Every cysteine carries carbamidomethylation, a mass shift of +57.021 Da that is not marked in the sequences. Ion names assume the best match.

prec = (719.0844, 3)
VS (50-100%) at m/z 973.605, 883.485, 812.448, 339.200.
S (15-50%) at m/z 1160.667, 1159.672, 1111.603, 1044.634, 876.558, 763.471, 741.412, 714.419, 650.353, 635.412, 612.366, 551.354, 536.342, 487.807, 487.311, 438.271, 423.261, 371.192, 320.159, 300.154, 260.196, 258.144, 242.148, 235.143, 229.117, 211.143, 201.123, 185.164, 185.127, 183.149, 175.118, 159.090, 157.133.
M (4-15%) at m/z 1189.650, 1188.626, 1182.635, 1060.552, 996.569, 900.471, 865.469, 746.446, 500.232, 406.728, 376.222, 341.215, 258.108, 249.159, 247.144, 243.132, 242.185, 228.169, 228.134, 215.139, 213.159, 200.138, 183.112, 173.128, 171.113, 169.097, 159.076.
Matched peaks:
  260.196 y2 +LK
  423.261 y3 +Y
  536.342 y4 +L
  635.412 y5 +V
  763.471 y6 +Q
  876.558 y7 +L
  973.605 y8 +P
  487.311 y8++
  1044.634 y9 +A
  1159.672 y10 +D
  242.185 b2 +KL
  612.366 b5 +QEL
  741.412 b6 +E
  812.448 b7 +A
  406.728 b7++
  883.485 b8 +A
  996.569 b9 +L
  1111.603 b10 +D
  1182.635 b11 +A
  746.446 y6-NH3
  865.469 b8-H2O
  157.133 internal AL-CO
  169.097 internal AP
  183.149 internal PL-CO
  185.127 internal AL
  185.164 internal VL-CO
  200.138 internal QV-CO
  201.123 internal LD-CO
  211.143 internal PL
  213.159 internal VL
  215.139 internal EL-CO
  228.134 internal QV
  229.117 internal LD
  242.148 internal LQ
  243.132 internal EL
  258.108 internal QE
  300.154 internal ALD
  339.200 internal PLQ
  341.215 internal LQV
  371.192 internal LQE
  376.222 internal VLY
  438.271 internal PLQV
  500.232 internal QELE
  551.354 internal PLQVL
  714.419 internal PLQVLY
  1160.667 y10 13C
Likeliest peptide: KLQELEAALDAPLQVLYLK (confidence 99%)
Monoisotopic mass: 2154.2300 Da
Precursor error: +0.6 ppm
Intensity explained: 82%
Backbone bonds with an ion: 14 of 18
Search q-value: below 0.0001
Species: Phaeodactylum tricornutum
Measured neutral mass: 2154.231 Da

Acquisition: Organism(s): Phaeodactylum tricornutum. Sample details: material: cells. Protein digestion was performed with trypsin. What were the spectra measured on? Q Exactive Plus.